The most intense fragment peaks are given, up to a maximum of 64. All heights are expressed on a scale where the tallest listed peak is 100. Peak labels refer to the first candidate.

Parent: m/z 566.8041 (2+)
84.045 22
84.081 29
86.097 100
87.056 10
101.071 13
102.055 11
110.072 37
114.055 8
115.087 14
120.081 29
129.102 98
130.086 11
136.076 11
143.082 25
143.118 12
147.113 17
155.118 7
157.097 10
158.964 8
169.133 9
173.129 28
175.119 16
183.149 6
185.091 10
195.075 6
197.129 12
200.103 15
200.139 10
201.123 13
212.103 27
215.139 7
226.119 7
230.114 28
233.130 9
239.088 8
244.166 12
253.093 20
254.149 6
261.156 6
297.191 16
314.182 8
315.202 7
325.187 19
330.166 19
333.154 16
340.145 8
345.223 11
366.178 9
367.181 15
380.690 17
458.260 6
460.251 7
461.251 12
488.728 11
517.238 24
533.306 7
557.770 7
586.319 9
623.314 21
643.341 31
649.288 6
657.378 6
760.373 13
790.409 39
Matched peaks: 330.166 y3 +PVD; 458.260 y4 +K; 586.319 y6 +GA; 643.341 y7 +G; 790.409 y8 +F; 143.082 b2 +AA; 230.114 b3 +S; 212.103 b3-H2O; 325.187 b4-H2O; 115.087 a2; 297.191 int AKP; 314.182 int GGAK; 333.154 int FGGA; 84.081 K-NH3 immonium; 86.097 L/I immonium; 120.081 F immonium
Assignment: AASIFGGAKPVD - very strong
Modifications: none
Molecular formula: C51H81N13O16
Calculated mass: 1131.5924 Da
Precursor mass error: +1.1 ppm
Bond coverage: 7 of 11
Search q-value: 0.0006
From protein: Eukaryotic translation initiation factor 4B (EIF4B, P23588)
Protein positions: 357-368
Measured neutral mass: 1131.594 Da
Specificity: one end was not made by the enzyme

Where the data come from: Source species: Homo sapiens. Recorded for this sample: strain: HEK293T; material: cells (anti-FLAG immunoprecipitate); time: 48 h after transfection. Peptides were produced with trypsin as the protease. Spectra were recorded on Q Exactive using HCD fragmentation.